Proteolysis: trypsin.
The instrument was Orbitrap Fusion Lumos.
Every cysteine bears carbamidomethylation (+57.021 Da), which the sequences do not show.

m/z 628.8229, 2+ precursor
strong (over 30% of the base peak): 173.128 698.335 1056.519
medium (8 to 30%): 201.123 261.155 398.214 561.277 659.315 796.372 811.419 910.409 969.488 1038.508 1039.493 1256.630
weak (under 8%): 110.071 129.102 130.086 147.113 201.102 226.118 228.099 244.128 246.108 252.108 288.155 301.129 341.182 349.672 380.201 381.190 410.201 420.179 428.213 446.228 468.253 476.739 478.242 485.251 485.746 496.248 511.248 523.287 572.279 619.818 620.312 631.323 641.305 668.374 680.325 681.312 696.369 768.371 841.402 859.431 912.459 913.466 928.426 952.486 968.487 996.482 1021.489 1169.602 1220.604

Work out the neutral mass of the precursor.
Taking the proton mass 1.00728 off the m/z and then multiplying by 2 gives 1255.631 Da.

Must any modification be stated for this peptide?
No reportable modification.

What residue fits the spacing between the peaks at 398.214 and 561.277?
The residue matching the gap of 163.063 is tyrosine (Y), residue mass 163.063.

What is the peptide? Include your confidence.
- SLSGTIHYHNK, almost certain, 99%

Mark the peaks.
y1 at 147.113; y2 at 261.155; y3 at 398.214; y4 at 561.277; y5 at 698.335; y5++ at 349.672; y6 at 811.419; y7 at 912.459; y8 at 969.488; y8++ at 485.251; y9 at 1056.519; y10 at 1169.602; b2 at 201.123; b3 at 288.155; b5 at 446.228; b7 at 696.369; b8 at 859.431; b9 at 996.482; y1-H2O at 129.102; y1-NH3 at 130.086; y2-NH3 at 244.128; y3-H2O at 380.201; y3-NH3 at 381.190; y5-NH3 at 681.312; y8-NH3++ at 476.739; y9-H2O at 1038.508; y9-NH3 at 1039.493; b5-H2O at 428.213; a2 at 173.128; a7 at 668.374; a9 at 968.487; p-H2O++ at 619.818; p-NH3++ at 620.312; p at 1256.630; int(SGT-H2O) at 228.099; int(SGT) at 246.108; int(HN) at 252.108; int(HY) at 301.129; imm(H) at 110.071; y7 M+1 at 913.466

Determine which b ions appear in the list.
b2, b3, b5, b7, b8 and b9.

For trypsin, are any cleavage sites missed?
Missed cleavages: none.